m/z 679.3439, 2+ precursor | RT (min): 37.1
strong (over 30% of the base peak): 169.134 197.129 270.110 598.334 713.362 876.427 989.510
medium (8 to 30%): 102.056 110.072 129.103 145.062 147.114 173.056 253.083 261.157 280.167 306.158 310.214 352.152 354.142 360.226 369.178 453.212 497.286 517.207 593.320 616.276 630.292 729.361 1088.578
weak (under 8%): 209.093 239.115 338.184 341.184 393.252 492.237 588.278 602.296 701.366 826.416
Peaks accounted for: 147.114 y1 +K; 261.157 y2 +N; 360.226 y3 +V; 497.286 y4 +H; 598.334 y5 +T; 713.362 y6 +D; 876.427 y7 +Y; 989.510 y8 +L; 1088.578 y9 +V; 593.320 y10²⁺ +P; 173.056 b1 +[Carbamyl]-E; 270.110 b2 +P; 369.178 b3 +V; 129.103 y1-H2O; 145.062 a1; 341.184 a3; 169.134 internal-PV-CO; 197.129 internal-PV; 239.115 internal-TH; 310.214 internal-PVL; 338.184 internal-THV; 354.142 internal-DTH; 453.212 internal-DTHV; 517.207 internal-YDTH; 102.056 Imm-E; 110.072 Imm-H
Interpretation: [Carbamyl]-EPVLYDTHVNK
Confidence: very strong
Runners-up: none
Formula: C60H92N16O20
Theoretical neutral mass: 1356.6674 Da
Backbone bonds with an ion: 10 of 10
Source protein: Titin (TTN, Q8WZ42)
Position in protein: 17089-17099
Order not fixed by the main ion series: none

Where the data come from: The sample was sourced from Homo sapiens. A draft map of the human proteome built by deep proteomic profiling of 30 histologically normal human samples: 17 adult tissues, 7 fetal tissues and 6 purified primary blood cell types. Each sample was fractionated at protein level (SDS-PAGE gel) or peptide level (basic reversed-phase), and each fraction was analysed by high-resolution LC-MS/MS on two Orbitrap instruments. Sample conditions: clinical group: histologically normal; time: adult; material: heart; extract: basic reversed-phase peptide fractionation; method: basic reversed-phase fractionation, LTQ Orbitrap Velos; fraction: 13. The protein sample was treated with trypsin for digestion. Fragmented using HCD.